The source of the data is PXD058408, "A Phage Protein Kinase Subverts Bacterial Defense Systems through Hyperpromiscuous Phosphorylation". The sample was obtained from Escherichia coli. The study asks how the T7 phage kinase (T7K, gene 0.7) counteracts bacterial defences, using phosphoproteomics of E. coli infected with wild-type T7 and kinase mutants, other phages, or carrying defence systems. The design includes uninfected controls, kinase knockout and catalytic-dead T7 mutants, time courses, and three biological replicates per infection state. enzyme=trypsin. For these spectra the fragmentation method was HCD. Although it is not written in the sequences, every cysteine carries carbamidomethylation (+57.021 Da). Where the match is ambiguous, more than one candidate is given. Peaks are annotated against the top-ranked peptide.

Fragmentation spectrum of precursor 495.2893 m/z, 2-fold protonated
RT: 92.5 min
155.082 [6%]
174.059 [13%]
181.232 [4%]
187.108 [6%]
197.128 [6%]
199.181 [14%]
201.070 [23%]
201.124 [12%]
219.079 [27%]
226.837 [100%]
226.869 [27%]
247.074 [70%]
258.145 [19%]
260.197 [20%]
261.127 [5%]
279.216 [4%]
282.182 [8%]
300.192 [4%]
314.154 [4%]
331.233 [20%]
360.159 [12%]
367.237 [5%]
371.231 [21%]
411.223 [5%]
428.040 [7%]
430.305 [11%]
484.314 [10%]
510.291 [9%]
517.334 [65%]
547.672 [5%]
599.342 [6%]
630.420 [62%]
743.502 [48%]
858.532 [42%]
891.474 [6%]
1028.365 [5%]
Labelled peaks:
260.20	y2
331.23	y3
430.31	y4
517.33	y5
630.42	y6
743.50	y7
858.53	y8
247.07	b2
360.16	b3
219.08	a2
187.11	internal SV
201.12	internal IS
258.15	internal SVA
282.18	internal ISV-H2O
300.19	internal ISV
371.23	internal ISVA
What it could be:
1) MDIISVALK, probability 0.99
Modified residues: none | Formula: C44H80N10O13S | Calculated mass: 988.5627 Da | Bonds covered: 7 of 8 | Residues whose order the peaks leave open: L8-K9